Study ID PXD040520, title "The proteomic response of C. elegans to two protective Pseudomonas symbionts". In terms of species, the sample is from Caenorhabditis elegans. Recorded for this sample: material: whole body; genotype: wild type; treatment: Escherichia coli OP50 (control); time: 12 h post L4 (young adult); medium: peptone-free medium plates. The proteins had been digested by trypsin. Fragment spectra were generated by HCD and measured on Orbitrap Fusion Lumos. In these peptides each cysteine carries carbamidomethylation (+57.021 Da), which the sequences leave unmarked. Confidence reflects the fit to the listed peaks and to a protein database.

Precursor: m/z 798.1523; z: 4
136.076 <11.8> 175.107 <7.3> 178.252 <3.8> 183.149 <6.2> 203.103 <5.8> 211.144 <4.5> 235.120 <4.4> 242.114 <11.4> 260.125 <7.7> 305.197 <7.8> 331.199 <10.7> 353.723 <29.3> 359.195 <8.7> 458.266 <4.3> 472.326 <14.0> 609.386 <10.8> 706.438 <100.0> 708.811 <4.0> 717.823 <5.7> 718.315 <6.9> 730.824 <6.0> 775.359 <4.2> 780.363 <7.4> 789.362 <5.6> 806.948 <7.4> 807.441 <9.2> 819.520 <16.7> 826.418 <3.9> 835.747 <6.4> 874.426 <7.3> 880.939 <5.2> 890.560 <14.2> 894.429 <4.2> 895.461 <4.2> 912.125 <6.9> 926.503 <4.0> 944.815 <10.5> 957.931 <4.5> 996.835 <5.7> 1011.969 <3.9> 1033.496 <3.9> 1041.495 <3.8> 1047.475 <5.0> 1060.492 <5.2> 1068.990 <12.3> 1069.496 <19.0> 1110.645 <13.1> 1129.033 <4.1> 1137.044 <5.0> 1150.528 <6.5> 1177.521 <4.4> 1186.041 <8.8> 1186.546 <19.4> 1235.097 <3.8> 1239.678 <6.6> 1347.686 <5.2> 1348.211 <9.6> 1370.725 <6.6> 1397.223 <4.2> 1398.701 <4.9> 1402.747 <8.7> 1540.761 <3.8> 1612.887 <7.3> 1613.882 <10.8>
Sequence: TTGVVLDSGDGVTHTVPIYEGYALPHAILR with a calcium ion in place of two protons (+37.947 Da) (unlocalised) [toss-up]
Matched peaks:
* 136.076 = Imm-Y
* 175.107 = a2
* 183.149 = PI-CO internal
* 203.103 = b2
* 211.144 = PI internal
* 235.120 = PH internal
* 242.114 = b3-H2O
* 260.125 = b3
* 305.197 = y5++
* 331.199 = a4
* 353.723 = y6++
* 359.195 = b4
* 458.266 = b5
* 472.326 = y4
* 609.386 = y5
* 706.438 = y6
* 730.824 = b15-H2O++
* 780.363 = b16-H2O++
* 789.362 = b16++
* 806.948 = y14++
* 819.520 = y7
* 890.560 = y8
* 894.429 = b18++
* 1068.990 = b21++
* 1069.496 = b21++ isotope
* 1110.645 = y10
* 1150.528 = b22++
* 1186.041 = b23++
* 1186.546 = b23++ isotope
* 1239.678 = y11
* 1402.747 = y12
* 1612.887 = y14
* 1613.882 = y14 isotope